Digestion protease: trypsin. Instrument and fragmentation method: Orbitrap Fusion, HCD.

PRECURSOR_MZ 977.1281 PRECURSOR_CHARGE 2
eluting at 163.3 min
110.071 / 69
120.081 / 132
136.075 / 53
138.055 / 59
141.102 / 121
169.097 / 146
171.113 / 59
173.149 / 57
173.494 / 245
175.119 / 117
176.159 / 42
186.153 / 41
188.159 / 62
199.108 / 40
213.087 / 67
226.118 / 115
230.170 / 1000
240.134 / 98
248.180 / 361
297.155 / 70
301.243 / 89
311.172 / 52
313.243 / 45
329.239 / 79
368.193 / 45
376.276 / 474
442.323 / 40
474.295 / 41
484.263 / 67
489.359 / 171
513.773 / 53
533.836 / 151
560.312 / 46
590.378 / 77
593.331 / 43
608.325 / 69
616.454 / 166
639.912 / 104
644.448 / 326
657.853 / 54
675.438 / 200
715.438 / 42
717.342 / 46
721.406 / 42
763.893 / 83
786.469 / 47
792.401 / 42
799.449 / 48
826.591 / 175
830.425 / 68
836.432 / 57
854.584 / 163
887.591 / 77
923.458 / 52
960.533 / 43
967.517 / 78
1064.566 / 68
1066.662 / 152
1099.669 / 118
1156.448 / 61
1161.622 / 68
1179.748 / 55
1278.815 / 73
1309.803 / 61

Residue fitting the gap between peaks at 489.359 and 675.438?
Observed difference: 186.079. Matching residue: tryptophan (W). Residue mass: 186.079.

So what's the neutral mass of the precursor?
First m/z − 1.00728, then × 2: 1952.242 Da.

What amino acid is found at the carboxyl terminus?
Lysine (K).

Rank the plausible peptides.
1. [TMT6plex]-GK[TMT6plex]PIPDIVWLK[TMT6plex] [99%]

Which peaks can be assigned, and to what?
230.17 is whole tag, 376.28 is y_1, 644.45 is b_2, 675.44 is y_3, 826.59 is a_4, 489.36 is y_2, 616.45 is a_2, 854.58 is b_4, 1066.66 is b_6, 533.84 is b_6++, 1099.67 is y_7, 639.91 is b_8++, 590.38 is b_7++, 887.59 is y_5, 1278.82 is b_8, 1309.80 is y_9, 1179.75 is b_7

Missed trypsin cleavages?
The peptide contains none.

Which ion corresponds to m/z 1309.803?
m/z 1309.803 is assigned as y_9, that is, the last 9 residues (PIPDIVWLK), charge 1+.